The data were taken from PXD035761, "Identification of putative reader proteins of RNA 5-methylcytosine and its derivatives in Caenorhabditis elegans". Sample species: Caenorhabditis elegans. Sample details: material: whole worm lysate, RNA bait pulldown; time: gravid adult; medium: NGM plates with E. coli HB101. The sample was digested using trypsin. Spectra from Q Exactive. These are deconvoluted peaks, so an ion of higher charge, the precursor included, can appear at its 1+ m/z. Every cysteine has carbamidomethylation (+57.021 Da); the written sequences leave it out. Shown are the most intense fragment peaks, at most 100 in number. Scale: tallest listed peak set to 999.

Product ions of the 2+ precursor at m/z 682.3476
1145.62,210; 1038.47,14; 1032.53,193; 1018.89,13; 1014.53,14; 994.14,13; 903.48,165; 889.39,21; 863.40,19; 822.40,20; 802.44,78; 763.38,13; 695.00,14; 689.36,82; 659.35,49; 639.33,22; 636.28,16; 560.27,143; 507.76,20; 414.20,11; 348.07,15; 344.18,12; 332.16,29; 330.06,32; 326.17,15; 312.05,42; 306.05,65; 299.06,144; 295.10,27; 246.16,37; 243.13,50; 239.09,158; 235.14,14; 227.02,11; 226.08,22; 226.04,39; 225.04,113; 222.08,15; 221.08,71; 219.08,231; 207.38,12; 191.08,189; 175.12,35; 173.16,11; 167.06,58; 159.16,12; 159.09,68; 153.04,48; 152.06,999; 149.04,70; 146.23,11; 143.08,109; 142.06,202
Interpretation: SMLETLEEQRK (confidence 0.99)
PTMs: none | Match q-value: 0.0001 | Protein match: Putative rRNA methyltransferase (CELE_H06I04.3, Q9N5N9) | Residues: 319-329 | Organism: Caenorhabditis elegans | Observed mass: 1362.681 Da | Stretches of unproven order: S1-M2, E7-K11
Labelled peaks: a2 at 191.08; b2 at 219.08; int(LET-H2O) at 326.17; b3 at 332.16; int(LET) at 344.18; y8-H2O^2+ at 507.76; y5 at 689.36; y6 at 802.44; y7 at 903.48; y8-H2O at 1014.53; y8 at 1032.53; y9 at 1145.62